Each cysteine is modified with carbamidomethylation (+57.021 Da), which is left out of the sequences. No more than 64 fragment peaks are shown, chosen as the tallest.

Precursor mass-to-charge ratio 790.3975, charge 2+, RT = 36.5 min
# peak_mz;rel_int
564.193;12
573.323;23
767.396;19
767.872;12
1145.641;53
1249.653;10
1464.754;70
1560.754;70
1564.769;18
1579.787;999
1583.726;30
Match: N[Deamidated]GFDELYGARPLAR
Est. probability: 0.60
Fragment ions:
m/z 564.193: b5
m/z 573.323: y10²⁺
m/z 1145.641: y10
m/z 1464.754: y13
m/z 1579.787: p

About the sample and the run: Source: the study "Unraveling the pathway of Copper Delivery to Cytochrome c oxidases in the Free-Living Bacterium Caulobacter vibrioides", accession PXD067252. Sample: Caulobacter vibrioides NA1000. Protease for the digest: trypsin. Mass spectrometer: timsTOF Pro.